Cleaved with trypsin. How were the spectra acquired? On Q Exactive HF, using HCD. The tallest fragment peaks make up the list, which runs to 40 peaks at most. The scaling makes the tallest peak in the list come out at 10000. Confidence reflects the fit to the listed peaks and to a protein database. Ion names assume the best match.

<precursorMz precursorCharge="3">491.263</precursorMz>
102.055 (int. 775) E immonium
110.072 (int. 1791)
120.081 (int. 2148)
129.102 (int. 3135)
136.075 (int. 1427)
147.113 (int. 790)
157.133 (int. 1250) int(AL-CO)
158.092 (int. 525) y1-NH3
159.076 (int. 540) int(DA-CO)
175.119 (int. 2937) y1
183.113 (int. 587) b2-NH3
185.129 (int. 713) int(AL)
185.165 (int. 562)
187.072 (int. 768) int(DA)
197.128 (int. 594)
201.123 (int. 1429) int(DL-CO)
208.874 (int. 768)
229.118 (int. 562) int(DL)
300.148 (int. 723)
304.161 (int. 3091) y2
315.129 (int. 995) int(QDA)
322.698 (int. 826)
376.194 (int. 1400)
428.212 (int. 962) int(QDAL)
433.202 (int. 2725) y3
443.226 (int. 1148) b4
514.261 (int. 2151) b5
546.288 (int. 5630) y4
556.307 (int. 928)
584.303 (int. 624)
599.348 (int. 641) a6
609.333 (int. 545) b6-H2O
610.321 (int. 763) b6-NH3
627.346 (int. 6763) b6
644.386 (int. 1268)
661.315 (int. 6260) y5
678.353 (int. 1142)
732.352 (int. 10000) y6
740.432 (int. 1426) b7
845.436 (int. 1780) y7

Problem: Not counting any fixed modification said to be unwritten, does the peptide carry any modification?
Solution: No modification to report.

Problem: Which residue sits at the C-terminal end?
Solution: R = arginine.

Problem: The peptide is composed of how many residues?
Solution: Residues: 13.

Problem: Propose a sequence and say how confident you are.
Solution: AKQDALIADLEER 0.98

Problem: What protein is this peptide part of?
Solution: Myosin motor domain-containing protein (pdam_00005731, A0A3M6UZZ8, Pocillopora damicornis), residues 1034 to 1046; number of other genes with the same peptide: 1.